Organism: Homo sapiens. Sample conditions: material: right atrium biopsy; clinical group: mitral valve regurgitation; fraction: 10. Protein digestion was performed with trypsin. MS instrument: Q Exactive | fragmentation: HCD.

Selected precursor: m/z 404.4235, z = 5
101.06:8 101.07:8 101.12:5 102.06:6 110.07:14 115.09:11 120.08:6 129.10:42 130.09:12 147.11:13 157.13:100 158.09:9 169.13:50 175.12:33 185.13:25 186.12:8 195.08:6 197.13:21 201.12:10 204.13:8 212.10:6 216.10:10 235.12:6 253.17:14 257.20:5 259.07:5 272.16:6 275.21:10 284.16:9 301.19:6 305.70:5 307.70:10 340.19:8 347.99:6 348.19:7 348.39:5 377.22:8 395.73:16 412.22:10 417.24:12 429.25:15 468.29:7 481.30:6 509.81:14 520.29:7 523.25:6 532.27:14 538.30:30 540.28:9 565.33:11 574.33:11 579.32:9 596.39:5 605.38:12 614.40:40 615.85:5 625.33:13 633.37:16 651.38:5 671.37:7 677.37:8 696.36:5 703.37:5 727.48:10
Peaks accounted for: Q immonium at 101.07 | E immonium at 102.06 | H immonium at 110.07 | y1-H2O at 129.10 | y1-NH3 at 130.09 | y1 at 147.11 | a2 at 157.13 | b2 at 185.13 | y2-H2O at 257.20 | y2 at 275.21 | internal-PVS at 284.16 | y5^2+ at 307.70 | internal-PNK at 340.19 | y15^5+ at 348.19 | y15^5+ 13C at 348.39 | internal-PVSQ at 412.22 | internal-PNKK at 468.29 | y8^2+ at 481.30 | y9^2+ at 509.81 | internal-PVSQQ at 540.28 | y10-H2O^2+ at 565.33 | y10^2+ at 574.33 | y5 at 614.40 | y12-NH3^2+ at 703.37 | y6 at 727.48
Interpretation: AIPVSQQM(+15.99)EGPHLPNKKK
Match probability: 0.99
Other contenders: none found
Modifications: oxidation on M8
Elemental formula: C88H148N26O26S
Mass error: +1.6 ppm
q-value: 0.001
Measured neutral mass: 2017.081 Da